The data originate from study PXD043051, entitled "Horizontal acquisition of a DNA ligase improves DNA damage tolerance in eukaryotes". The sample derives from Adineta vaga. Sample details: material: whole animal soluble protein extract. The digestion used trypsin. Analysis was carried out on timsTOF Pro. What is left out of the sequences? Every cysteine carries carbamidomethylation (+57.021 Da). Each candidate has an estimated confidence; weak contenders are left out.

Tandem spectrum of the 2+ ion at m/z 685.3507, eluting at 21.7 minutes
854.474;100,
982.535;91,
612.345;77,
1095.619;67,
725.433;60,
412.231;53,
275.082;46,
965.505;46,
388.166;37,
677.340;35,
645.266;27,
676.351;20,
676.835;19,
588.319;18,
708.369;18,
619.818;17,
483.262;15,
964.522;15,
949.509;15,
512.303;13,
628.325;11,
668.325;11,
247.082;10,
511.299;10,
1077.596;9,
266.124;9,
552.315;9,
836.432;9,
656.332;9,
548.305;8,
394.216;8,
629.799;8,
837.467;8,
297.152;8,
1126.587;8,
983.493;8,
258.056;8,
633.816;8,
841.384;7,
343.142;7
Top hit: NCIQELTVHQK (prob. 99%)
Monoisotopic mass: 1368.6820 Da
Precursor mass error: +3.5 ppm
Matched intensity: 77%
Backbone bonds with an ion: 8 of 10
Neutral mass: 1368.687 Da
Stretches of unproven order: H9-K11
Identified fragments: b2-NH3 (258.056), HQ internal (266.124), b2 (275.082), b3 (388.166), y3 (412.231), y8-NH3^2 (483.262), y4 (511.299), y5 (612.345), y10-NH3^2 (619.818), y10^2 (628.325), b5 (645.266), parent-H2O^2 (676.351), parent-NH3^2 (676.835), y6 (725.433), b7-H2O (841.384), y7 (854.474), y8-H2O (964.522), y8-NH3 (965.505), y8 (982.535), y9-H2O (1077.596), y9 (1095.619)